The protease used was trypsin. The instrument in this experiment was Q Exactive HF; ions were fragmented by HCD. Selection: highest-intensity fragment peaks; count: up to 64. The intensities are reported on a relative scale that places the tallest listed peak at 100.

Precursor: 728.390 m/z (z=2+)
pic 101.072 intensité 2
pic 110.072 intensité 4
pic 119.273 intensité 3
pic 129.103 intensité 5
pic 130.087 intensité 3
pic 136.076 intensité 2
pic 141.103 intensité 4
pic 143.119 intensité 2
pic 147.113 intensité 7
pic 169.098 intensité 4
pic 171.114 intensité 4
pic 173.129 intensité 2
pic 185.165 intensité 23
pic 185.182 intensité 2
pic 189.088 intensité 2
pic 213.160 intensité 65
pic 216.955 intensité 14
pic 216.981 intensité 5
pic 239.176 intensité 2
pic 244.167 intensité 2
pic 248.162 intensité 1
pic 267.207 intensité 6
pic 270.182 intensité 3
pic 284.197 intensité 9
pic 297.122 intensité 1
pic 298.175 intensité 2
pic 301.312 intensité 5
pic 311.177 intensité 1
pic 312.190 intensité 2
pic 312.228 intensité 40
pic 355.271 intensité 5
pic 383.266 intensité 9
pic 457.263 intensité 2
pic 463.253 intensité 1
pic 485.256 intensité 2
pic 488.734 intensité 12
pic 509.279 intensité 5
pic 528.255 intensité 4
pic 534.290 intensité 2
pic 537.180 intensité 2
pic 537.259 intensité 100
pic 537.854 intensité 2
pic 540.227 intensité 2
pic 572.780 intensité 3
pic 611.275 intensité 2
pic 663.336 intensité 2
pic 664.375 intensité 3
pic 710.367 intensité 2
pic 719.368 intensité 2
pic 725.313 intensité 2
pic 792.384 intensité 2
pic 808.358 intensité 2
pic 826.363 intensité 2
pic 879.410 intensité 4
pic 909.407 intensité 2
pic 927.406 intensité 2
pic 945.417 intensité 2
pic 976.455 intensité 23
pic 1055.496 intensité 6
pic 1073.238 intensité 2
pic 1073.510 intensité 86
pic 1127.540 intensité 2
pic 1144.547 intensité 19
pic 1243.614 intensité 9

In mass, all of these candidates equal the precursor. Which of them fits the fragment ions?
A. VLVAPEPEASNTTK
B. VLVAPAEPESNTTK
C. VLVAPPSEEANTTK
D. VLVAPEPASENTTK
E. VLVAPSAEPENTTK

C, sequence VLVAPPSEEANTTK. Matched b and y ions stand at 13 for A, 13 for B, 17 for C, 13 for D and 13 for E.

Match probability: 0.99
What each peak is: 147.11 -> y1+, 248.16 -> y2+, 463.25 -> y4+, 534.29 -> y5+, 663.34 -> y6+, 792.38 -> y7+, 879.41 -> y8+, 976.46 -> y9+, 488.73 -> y9++, 1073.51 -> y10+, 537.26 -> y10++, 1144.55 -> y11+, 572.78 -> y11++, 1243.61 -> y12+, 213.16 -> b2+, 312.23 -> b3+, 383.27 -> b4+, 129.10 -> y1-H2O+, 130.09 -> y1-NH3+, 1055.50 -> y10-H2O+, 528.26 -> y10-H2O++, 185.17 -> a2+, 355.27 -> a4+, 141.10 -> int. AP-CO, 143.12 -> int. VA-CO, 169.10 -> int. AP, 171.11 -> int. VA, 284.20 -> int. LVA, 540.23 -> int. PPSEE